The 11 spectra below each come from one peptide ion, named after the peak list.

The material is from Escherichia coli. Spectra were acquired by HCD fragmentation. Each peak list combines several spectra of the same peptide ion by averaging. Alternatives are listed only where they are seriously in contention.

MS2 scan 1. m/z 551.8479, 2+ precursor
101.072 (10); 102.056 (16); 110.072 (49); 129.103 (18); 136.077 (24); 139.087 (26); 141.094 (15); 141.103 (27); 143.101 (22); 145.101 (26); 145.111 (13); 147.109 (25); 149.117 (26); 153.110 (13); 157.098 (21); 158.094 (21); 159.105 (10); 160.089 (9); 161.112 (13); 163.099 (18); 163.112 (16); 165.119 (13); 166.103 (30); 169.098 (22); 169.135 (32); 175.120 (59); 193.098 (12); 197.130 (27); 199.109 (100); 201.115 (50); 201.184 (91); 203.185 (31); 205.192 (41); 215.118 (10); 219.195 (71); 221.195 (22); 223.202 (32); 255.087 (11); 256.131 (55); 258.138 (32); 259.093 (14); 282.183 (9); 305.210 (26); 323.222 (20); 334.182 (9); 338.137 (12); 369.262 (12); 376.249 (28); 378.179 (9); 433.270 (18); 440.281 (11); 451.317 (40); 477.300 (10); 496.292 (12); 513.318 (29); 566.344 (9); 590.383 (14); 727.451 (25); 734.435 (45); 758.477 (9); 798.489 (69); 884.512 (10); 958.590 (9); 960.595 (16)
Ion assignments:
  158.094 y1-NH3+
  175.120 y1+
  215.118 y2-NH3+
  305.210 whole tag
  376.249 b1+
  477.300 b2+
  496.292 y5-NH3+
  513.318 y5+
  590.383 b3+
  727.451 y7+
  758.477 b5+
Possible sequences:
  (itraq8)-ATLPAIGR, probability 0.90

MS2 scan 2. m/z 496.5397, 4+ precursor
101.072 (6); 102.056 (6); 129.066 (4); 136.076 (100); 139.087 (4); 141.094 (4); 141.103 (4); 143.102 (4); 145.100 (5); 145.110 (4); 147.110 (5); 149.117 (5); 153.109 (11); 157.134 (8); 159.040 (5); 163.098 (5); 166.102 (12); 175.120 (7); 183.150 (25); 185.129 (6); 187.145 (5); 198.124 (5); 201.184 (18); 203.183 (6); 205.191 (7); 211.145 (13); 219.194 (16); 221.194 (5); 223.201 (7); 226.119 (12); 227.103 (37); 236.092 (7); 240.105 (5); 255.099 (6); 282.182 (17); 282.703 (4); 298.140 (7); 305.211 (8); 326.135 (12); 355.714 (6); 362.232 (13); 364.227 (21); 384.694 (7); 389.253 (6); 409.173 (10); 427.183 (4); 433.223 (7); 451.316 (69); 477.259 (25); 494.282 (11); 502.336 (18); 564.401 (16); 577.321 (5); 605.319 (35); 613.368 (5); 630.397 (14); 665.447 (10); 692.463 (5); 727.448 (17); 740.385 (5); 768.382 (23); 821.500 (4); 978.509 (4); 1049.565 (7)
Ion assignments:
  101.072 immonium Q
  102.056 immonium E
  136.076 immonium Y
  282.182 internal PIA
  282.703 y2++
  305.211 whole tag
  362.232 b1+
  451.316 y1+
  477.259 b2+
  564.401 y2+
  577.321 a3+
  605.319 b3+
  692.463 y4+
  740.385 a4+
  768.382 b4+
  821.500 y5+
  978.509 b6+
  1049.565 b7+
Possible sequences:
  (itraq8)-GDQYPIALEGALK(itraq8), probability 0.99

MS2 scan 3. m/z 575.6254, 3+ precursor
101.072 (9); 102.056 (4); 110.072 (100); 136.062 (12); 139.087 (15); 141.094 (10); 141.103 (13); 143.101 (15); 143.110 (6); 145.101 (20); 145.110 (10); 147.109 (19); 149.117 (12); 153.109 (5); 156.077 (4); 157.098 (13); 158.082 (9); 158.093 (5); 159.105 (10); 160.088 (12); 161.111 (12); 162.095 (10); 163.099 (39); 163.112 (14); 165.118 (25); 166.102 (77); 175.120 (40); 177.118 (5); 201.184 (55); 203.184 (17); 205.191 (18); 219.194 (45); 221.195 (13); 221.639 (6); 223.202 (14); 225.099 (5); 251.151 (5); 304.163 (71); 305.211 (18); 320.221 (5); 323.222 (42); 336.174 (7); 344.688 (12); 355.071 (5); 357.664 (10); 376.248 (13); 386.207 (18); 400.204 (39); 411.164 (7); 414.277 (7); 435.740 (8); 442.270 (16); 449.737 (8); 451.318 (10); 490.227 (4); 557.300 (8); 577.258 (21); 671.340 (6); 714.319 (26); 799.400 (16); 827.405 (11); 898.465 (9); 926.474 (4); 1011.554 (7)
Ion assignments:
  101.072 immonium Q
  102.056 immonium E
  110.072 immonium H
  158.093 y1-NH3+
  175.120 y1+
  221.639 b1++
  304.163 y2+
  305.211 whole tag
  336.174 b4++
  357.664 y6++
  400.204 b5++
  411.164 internal HSAD
  414.277 a1+
  442.270 b1+
  449.737 b6++
  490.227 y4+
  557.300 b2+
  577.258 y5+
  671.340 b4+
  714.319 y6+
  799.400 b5+
  827.405 y7+
  898.465 b6+
  926.474 y8+
  1011.554 b7+
Possible sequences:
  (itraq8)-HN(deam)GGQVIHSADER, probability 0.99

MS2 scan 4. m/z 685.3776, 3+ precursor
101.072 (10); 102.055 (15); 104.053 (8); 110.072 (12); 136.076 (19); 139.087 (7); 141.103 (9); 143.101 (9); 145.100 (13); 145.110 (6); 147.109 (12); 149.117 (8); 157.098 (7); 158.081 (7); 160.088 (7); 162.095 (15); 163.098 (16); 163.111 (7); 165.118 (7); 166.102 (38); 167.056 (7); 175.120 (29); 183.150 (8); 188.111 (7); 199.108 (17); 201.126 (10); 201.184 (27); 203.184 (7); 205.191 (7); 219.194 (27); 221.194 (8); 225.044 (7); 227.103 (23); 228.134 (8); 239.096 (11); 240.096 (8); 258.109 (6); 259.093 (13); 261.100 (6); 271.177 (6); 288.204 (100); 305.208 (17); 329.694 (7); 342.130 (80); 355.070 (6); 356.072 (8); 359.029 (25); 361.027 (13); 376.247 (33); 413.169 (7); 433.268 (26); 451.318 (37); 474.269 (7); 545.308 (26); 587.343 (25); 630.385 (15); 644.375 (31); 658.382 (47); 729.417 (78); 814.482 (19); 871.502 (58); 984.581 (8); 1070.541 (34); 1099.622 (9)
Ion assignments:
  102.055 immonium E
  175.120 y1+
  199.108 internal PE-CO
  227.103 internal PE
  228.134 internal IGG
  258.109 internal AAD
  271.177 y2-NH3+
  288.204 y2+
  305.208 whole tag
  342.130 internal PED
  376.247 b1+
  413.169 internal APED
  433.268 b2+
  474.269 y4+
  545.308 y5+
  587.343 b4+
  630.385 a5+
  644.375 y6+
  658.382 b5+
  729.417 b6+
  814.482 y8+
  871.502 y9+
  984.581 y10+
  1070.541 b9+
  1099.622 y11+
Possible sequences:
  (itraq8)-AGPGAAPEDIGGIVAADLR, probability 0.99

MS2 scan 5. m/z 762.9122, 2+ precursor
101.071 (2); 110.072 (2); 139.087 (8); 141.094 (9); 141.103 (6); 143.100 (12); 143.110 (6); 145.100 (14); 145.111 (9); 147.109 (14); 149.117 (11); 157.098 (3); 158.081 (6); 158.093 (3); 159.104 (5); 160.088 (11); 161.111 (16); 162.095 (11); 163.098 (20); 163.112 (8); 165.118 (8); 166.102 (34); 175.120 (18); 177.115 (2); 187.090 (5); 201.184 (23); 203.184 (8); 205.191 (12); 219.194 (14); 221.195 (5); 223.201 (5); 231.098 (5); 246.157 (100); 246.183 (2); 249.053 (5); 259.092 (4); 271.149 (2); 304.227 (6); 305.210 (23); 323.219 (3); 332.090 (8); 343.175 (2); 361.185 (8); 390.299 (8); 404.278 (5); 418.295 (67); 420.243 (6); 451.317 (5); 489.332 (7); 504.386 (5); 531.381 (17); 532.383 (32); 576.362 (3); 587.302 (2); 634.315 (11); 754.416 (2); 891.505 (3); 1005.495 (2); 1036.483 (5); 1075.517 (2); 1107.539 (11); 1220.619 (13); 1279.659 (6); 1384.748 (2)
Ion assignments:
  158.093 y1-NH3+
  175.120 y1+
  246.157 y2+
  305.210 whole tag
  343.175 y3-H2O+
  361.185 y3+
  390.299 a1+
  418.295 b1+
  489.332 b2+
  576.362 b3+
  634.315 y6+
  891.505 b6+
  1036.483 y10+
  1107.539 y11+
  1279.659 b10+
Possible sequences:
  (itraq8)-IASLSDSVSN(deam)AR, probability 0.99

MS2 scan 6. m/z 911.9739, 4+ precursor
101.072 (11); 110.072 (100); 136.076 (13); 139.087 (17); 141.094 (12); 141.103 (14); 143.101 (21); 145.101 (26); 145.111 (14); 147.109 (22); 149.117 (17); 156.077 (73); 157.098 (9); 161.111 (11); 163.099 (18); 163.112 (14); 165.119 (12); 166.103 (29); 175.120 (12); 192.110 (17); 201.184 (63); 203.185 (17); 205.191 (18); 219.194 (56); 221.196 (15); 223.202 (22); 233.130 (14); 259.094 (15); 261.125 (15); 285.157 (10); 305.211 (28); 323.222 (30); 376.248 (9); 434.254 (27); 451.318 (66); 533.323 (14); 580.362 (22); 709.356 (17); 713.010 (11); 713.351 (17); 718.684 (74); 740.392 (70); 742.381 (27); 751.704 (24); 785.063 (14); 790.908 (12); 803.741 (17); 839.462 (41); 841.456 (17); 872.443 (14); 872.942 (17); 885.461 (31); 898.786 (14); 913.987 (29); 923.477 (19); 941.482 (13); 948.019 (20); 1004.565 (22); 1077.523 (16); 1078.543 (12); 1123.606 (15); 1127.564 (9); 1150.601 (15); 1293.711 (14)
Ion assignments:
  101.072 immonium Q
  110.072 immonium H
  136.076 immonium Y
  285.157 internal LGN
  305.211 whole tag
  434.254 b1+
  451.318 y1+
  533.323 b2+
  580.362 y2+
  718.684 b16+++
  740.392 y3+
  751.704 b17+++
  790.908 b11++
  803.741 b19+++
  839.462 y4+
  872.443 b12++
  872.942 b12++ isotope
  923.477 b5+
  1077.523 b16++
  1123.606 y7+
  1150.601 b7+
  1293.711 y9+
Possible sequences:
  (itraq8)-EVFQDLNHHGVYHSGEVVGLGNLVC(cam)EK(itraq8), probability 0.99

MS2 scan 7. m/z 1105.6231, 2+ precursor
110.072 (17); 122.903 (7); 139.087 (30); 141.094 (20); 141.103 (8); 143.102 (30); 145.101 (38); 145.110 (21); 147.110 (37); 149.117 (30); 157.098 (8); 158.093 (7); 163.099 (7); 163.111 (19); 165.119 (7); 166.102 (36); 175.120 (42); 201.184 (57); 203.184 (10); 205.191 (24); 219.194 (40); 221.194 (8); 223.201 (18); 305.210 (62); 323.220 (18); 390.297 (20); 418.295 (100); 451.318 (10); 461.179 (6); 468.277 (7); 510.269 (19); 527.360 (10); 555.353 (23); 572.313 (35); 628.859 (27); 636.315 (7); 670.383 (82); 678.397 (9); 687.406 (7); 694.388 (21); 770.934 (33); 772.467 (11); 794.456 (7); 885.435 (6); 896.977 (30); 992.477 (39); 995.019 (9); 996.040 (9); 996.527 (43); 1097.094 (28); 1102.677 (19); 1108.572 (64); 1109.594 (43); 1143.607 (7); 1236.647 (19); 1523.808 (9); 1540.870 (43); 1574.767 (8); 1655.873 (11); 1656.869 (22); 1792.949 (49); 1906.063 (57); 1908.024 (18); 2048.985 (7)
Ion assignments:
  110.072 immonium H
  158.093 y1-NH3+
  175.120 y1+
  305.210 whole tag
  390.297 a1+
  418.295 b1+
  510.269 y4+
  527.360 a2+
  555.353 b2+
  670.383 b3+
  694.388 y6+
  770.934 y11++
  794.456 b9++
  896.977 y13++
  1097.094 precursor-NH3++
  1102.677 b4+
  1108.572 y10+
  1109.594 y10+ isotope
  1523.808 y11-NH3+
  1540.870 y11+
  1655.873 y12+
  1656.869 y12+ isotope
  1792.949 y13+
Possible sequences:
  (itraq8)-IHDK(itraq8)PSTEAITSFR, probability 0.99

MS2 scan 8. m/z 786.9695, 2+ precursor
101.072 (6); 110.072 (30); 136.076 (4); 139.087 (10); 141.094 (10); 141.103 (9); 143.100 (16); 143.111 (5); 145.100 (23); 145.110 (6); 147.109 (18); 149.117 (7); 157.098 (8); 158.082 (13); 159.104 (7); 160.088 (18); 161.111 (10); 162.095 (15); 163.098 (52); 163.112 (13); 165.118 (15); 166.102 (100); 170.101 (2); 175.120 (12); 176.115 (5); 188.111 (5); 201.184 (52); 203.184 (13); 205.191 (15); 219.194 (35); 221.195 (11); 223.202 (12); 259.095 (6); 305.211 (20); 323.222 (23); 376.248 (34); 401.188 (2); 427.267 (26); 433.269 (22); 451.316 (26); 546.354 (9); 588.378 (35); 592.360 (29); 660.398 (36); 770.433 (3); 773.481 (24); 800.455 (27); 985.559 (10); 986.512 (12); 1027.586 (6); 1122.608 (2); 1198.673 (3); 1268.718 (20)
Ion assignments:
  110.072 immonium H
  305.211 whole tag
  376.248 b1+
  433.269 b2+
  451.316 y1+
  546.354 b3+
  588.378 y2+
  660.398 b4+
  773.481 b5+
  800.455 y4+
  985.559 b7+
  1027.586 y6+
  1122.608 b8+
Possible sequences:
  (itraq8)-AGINIPDHK(itraq8), probability 0.99

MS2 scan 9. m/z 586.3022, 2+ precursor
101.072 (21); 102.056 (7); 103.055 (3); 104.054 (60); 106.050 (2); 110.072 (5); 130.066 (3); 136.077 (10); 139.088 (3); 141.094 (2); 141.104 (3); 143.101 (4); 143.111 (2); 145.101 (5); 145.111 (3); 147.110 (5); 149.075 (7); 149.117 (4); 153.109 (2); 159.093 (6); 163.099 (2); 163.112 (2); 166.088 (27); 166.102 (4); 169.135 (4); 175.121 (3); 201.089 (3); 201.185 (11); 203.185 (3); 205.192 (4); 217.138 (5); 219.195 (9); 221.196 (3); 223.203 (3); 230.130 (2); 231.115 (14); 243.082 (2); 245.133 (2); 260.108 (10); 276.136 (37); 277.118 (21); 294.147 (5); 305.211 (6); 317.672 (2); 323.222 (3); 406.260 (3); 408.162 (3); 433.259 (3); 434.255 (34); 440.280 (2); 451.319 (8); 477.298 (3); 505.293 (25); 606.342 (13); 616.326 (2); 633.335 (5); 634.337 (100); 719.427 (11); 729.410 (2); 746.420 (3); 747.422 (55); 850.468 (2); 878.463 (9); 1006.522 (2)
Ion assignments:
  101.072 immonium Q
  102.056 immonium E
  104.054 immonium M
  166.088 y1+
  201.089 internal AE
  217.138 internal LM-CO
  245.133 internal LM
  260.108 internal MQ
  276.136 y2-H2O+
  277.118 y2-NH3+
  294.147 y2+
  305.211 whole tag
  406.260 a1+
  408.162 y3-NH3+
  434.255 b1+
  477.298 a2+
  505.293 b2+
  606.342 a3+
  616.326 b3-H2O+
  634.337 b3+
  719.427 a4+
  729.410 b4-H2O+
  747.422 b4+
  850.468 a5+
  878.463 b5+
  1006.522 b6+
Possible sequences:
  (itraq8)-EAELMQF, probability 0.99

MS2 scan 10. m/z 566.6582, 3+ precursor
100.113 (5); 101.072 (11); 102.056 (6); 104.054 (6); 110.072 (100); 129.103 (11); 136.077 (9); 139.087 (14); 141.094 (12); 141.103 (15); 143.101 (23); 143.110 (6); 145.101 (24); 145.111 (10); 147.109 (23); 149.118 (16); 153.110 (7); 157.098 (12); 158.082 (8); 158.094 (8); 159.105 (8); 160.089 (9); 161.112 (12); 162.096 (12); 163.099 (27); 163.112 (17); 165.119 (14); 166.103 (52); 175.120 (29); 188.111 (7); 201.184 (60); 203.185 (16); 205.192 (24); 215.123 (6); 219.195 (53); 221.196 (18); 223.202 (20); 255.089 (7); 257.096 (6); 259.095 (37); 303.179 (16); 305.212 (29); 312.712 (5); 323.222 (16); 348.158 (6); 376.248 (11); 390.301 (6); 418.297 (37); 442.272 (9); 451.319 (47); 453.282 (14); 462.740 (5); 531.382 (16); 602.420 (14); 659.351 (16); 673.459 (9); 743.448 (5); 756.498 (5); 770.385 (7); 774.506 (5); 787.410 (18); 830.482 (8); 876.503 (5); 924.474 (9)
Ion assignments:
  101.072 immonium Q
  102.056 immonium E
  110.072 immonium H
  158.094 y1-NH3+
  175.120 y1+
  303.179 y2+
  305.212 whole tag
  390.301 a1+
  418.297 b1+
  462.740 y7++
  531.382 b2+
  602.420 b3+
  659.351 y5+
  673.459 b4+
  756.498 b5-H2O+
  770.385 y6-NH3+
  774.506 b5+
  787.410 y6+
  924.474 y7+
Possible sequences:
  (itraq8)-IIAATHQNLEQR, probability 0.99

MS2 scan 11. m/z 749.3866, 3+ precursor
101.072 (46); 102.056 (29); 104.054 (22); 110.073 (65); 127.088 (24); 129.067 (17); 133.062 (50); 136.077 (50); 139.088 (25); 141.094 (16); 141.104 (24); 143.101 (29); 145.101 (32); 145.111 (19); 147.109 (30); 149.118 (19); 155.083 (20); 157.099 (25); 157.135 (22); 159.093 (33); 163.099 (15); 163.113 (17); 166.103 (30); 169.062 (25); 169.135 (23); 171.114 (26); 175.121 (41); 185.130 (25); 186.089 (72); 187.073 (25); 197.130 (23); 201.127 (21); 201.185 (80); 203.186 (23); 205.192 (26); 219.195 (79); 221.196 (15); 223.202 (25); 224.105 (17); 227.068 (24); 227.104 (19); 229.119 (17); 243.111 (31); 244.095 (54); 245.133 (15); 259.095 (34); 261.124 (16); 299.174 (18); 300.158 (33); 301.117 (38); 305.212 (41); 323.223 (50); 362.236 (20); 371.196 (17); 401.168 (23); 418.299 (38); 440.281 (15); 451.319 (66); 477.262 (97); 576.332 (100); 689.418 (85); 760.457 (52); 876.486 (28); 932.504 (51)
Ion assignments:
  101.072 immonium Q
  102.056 immonium E
  133.062 y1+
  243.111 y2-H2O+
  244.095 y2-NH3+
  261.124 y2+
  299.174 internal LGQ
  300.158 internal LAD
  301.117 y3-NH3+
  305.212 whole tag
  362.236 b1+
  371.196 internal GELA
  401.168 internal PSTD
  477.262 b2+
  576.332 b3+
  689.418 b4+
  760.457 b5+
  932.504 b7+
Possible sequences:
  (itraq8)-GDVLADGPSTDLGELALGQN, probability 0.90